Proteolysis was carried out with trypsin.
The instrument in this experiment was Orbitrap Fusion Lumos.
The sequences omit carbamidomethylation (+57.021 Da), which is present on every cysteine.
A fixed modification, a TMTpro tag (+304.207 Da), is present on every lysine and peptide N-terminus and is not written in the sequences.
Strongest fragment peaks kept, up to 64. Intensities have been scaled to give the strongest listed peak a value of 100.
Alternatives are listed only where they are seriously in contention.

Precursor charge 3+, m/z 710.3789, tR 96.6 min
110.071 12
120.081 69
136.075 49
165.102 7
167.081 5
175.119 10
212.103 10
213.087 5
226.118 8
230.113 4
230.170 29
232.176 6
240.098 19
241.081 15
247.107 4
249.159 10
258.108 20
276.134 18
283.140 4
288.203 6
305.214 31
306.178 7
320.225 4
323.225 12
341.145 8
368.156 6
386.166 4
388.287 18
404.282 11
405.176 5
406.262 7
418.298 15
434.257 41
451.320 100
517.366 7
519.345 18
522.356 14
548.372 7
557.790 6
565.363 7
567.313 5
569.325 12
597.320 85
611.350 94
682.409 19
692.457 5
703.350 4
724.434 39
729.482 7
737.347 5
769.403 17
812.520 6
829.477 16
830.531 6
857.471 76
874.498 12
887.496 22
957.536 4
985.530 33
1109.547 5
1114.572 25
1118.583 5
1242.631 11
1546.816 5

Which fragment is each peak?
451.320 → y1 +K
611.350 → y2 +C
306.178 → y2 2+
724.434 → y3 +L
887.496 → y4 +Y
434.257 → b1 +E
597.320 → b2 +Y
857.471 → b4 +LF
985.530 → b5 +Q
1114.572 → b6 +E
1242.631 → b7 +Q
406.262 → a1
569.325 → a2
682.409 → a3
829.477 → a4
957.536 → a5
230.113 → int(QE-CO)
240.098 → int(QE-H2O)
258.108 → int(QE)
276.134 → int(FQ)
368.156 → int(QEQ-H2O)
386.166 → int(QEQ)
405.176 → int(FQE)
120.081 → F immonium
136.075 → Y immonium
305.214 → whole tag

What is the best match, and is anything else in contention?
* EYLFQEQYLCK [99%]

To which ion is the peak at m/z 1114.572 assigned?
At m/z 1114.572 the ion is b6, which denotes the first 6 residues (EYLFQE), charge 1+.

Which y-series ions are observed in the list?
y1, y2, y3 and y4.

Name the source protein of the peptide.
Selenocysteine-specific elongation factor (Eefsec, Q9JHW4), residues 358 to 368.